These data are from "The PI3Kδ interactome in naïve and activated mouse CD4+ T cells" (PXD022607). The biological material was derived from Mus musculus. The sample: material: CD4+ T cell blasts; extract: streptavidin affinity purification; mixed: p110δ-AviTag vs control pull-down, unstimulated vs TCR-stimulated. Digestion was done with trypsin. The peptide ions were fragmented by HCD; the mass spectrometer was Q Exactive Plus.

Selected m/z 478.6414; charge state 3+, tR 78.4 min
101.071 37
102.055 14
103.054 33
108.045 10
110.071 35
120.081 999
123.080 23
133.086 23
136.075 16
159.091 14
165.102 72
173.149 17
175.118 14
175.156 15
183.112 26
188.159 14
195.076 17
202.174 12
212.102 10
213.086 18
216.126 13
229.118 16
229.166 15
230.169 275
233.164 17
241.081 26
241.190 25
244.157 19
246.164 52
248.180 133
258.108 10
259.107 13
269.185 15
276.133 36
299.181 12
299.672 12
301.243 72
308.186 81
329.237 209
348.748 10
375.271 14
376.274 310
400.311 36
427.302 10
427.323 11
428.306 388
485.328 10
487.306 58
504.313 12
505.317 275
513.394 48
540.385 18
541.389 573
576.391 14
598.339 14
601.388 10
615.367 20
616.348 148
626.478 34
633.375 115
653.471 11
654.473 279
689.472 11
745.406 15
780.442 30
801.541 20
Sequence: (tmt)-VVLLFQEK(tmt)
Confidence: confident
Modifications: a TMT 6/10/11-plex tag on the N-terminus and a TMT 6/10/11-plex tag on K8; Formula: C63[13C]8H118N12[15N]2O16; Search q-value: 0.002; Order not shown by the fragments: none
Assignments: 376.274 y1 | 505.317 y2 | 633.375 y3 | 780.442 y4 | 329.237 b1 | 428.306 b2 | 541.389 b3 | 654.473 b4 | 801.541 b5 | 487.306 y2-18 | 244.157 y2-18^2 | 615.367 y3-18 | 616.348 y3-17 | 308.186 y3-18^2 | 301.243 a1 | 400.311 a2 | 513.394 a3 | 626.478 a4 | 258.108 internal-QE | 276.133 internal-FQ | 101.071 imm. Q | 102.055 imm. E | 120.081 imm. F | 230.169 tag ion